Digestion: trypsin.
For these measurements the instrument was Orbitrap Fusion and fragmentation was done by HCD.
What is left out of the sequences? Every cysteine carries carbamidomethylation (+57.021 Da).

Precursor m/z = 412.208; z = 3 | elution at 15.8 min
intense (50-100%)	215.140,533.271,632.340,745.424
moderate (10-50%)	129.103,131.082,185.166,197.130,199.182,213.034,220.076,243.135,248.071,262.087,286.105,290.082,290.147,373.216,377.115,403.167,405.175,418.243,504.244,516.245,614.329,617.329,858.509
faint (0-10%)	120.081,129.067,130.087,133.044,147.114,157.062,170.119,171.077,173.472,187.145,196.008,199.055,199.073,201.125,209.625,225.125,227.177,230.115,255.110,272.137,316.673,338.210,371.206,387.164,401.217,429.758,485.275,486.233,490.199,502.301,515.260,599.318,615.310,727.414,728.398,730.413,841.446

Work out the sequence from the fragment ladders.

Precursor (3+) at m/z 412.208: neutral mass 1233.602 Da.

y ladder from the C-terminus, baseline water + proton = 19.018:
y1 147.114: +128.096 = K
y3 418.243: +271.129 = a gap that could be D + R
y4 533.271: +115.028 = D
y5 632.340: +99.069 = V
y6 745.424: +113.084 = L/I
y7 858.509: +113.085 = L/I
Step from the last y ion to MH+: 376.10 = a gap, left open

b fragments, read from the N-terminus, starting with one proton (1.007):
b2 248.071: +247.064 = a gap that could be C(+57.02) + S
b3 377.115: +129.044 = E
b4 490.199: +113.084 = L/I

These steps get as far as {247.064}ELLVD{271.129}K, leaving the gaps open. L stands for leucine or isoleucine, which have the same mass.

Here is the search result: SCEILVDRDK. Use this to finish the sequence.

247.064: SC[+57.0215], 247.063 by calculation
271.129: RD, 271.128 by calculation
Peptide mass: 1233.602 Da (calculated).

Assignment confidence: very high
Peak annotations: 147.114 = y1, 418.243 = y3, 209.625 = y3^2, 533.271 = y4, 632.340 = y5, 316.673 = y5^2, 745.424 = y6, 373.216 = y6^2, 858.509 = y7, 429.758 = y7^2, 248.071 = b2, 377.115 = b3, 490.199 = b4, 129.103 = y1-18, 130.087 = y1-17, 401.217 = y3-17, 515.260 = y4-18, 516.245 = y4-17, 614.329 = y5-18, 615.310 = y5-17, 727.414 = y6-18, 728.398 = y6-17, 485.275 = y8-18^2, 220.076 = a2, 199.182 = IL-28 internal, 215.140 = EI-28 internal, 225.125 = EI-18 internal, 227.177 = IL internal, 243.135 = EI internal, 262.087 = CE-28 internal, 272.137 = DR internal, 290.082 = CE internal, 371.206 = VDR internal, 387.164 = DRD internal, 403.167 = CEI internal, 486.233 = VDRD internal, 133.044 = imm C(cam)